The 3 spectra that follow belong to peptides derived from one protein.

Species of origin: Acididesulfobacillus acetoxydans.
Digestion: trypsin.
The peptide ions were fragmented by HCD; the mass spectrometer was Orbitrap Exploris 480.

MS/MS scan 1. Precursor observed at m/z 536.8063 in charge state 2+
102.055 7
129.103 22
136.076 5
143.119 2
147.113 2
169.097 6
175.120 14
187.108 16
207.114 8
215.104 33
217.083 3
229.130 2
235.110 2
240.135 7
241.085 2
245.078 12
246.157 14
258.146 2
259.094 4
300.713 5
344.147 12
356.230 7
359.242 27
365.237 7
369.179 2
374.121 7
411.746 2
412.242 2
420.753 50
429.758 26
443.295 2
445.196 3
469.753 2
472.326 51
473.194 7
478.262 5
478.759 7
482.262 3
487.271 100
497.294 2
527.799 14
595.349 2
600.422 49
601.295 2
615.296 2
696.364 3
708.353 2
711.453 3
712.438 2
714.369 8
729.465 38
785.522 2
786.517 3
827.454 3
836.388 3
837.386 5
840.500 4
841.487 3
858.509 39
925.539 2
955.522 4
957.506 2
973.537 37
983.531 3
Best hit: VDEEKLLAR 99%
Assignments:
175.12 y(1)
246.16 y(2)
359.24 y(3)
472.33 y(4)
600.42 y(5)
300.71 y(5)^2
729.47 y(6)
365.24 y(6)^2
858.51 y(7)
429.76 y(7)^2
973.54 y(8)
487.27 y(8)^2
215.10 b(2)
344.15 b(3)
473.19 b(4)
714.37 b(6)
827.45 b(7)
229.13 y(2)-17
711.45 y(6)-18
712.44 y(6)-17
356.23 y(6)-18^2
840.50 y(7)-18
841.49 y(7)-17
420.75 y(7)-18^2
955.52 y(8)-18
478.26 y(8)-18^2
478.76 y(8)-17^2
696.36 b(6)-18
187.11 a(2)
445.20 a(4)
527.80 p-18^2
217.08 internal DE-28
240.14 internal EK-18
241.09 internal EE-18
245.08 internal DE
258.15 internal EK
259.09 internal EE
374.12 internal DEE
102.06 immonium E

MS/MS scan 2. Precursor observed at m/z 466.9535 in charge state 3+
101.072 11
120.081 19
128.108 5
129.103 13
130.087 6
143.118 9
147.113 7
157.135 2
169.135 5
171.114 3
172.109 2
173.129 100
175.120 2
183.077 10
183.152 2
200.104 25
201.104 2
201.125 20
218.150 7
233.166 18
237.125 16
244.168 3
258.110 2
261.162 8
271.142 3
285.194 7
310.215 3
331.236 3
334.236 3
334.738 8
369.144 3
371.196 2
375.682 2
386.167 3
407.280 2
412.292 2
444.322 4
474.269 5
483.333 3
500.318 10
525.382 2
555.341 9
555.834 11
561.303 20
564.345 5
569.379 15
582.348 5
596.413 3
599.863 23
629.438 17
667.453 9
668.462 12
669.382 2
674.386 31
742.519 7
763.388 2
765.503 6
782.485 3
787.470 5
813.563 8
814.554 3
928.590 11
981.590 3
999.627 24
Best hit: TVAQADALGKILAK 99%
Assignments:
147.11 y(1)
218.15 y(2)
331.24 y(3)
444.32 y(4)
629.44 y(6)
742.52 y(7)
813.56 y(8)
407.28 y(8)^2
928.59 y(9)
999.63 y(10)
500.32 y(10)^2
564.35 y(11)^2
599.86 y(12)^2
201.13 b(2)
129.10 y(1)-18
130.09 y(1)-17
555.34 y(11)-18^2
555.83 y(11)-17^2
582.35 b(12)-18^2
173.13 a(2)
244.17 a(3)
143.12 internal VA-28
171.11 internal VA
172.11 internal AQ-28
200.10 internal AQ
258.11 internal ADA
271.14 internal AQA
371.20 internal ADAL
386.17 internal AQAD
412.29 internal LGKI
101.07 immonium Q
Another precursor seems to contribute: FLISEAVR/2 at m/z 467.77, with y(1) 175.12, b(2) 261.16, y(4) 474.27, y(5) 561.30, y(6) 674.39, y(7) 787.47

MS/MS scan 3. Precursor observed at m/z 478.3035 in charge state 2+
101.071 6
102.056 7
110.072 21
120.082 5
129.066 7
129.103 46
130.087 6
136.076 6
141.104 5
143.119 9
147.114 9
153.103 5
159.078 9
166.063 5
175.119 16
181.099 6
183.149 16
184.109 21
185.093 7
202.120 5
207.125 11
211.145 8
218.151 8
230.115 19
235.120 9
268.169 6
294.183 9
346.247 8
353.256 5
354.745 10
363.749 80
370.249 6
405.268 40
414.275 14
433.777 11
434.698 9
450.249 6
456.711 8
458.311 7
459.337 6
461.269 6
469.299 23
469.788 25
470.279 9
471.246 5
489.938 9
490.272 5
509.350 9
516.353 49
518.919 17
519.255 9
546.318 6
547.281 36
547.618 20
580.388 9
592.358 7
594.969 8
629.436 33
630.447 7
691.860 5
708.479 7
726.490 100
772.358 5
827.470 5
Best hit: AGTPLGLKAK 99%
Assignments:
147.11 y(1)
218.15 y(2)
346.25 y(3)
516.35 y(5)
629.44 y(6)
726.49 y(7)
363.75 y(7)^2
414.28 y(8)^2
129.07 b(2)
230.12 b(3)
129.10 y(1)-18
130.09 y(1)-17
405.27 y(8)-18^2
433.78 y(9)-18^2
101.07 a(2)
202.12 a(3)
469.30 p-18^2
469.79 p-17^2
159.08 internal GT
183.15 internal PL-28
211.15 internal PL
268.17 internal PLG
370.25 internal GLKA
509.35 internal PLGLK
580.39 internal PLGLKA

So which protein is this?
Adenylate kinase (adk, A0A8S0WEI5).

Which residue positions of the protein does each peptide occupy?
AGTPLGLKAK (41-50), TVAQADALGKILAK (89-102), VDEEKLLAR (115-123).

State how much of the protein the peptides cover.
Covered: 33 of 216 residues = 15%.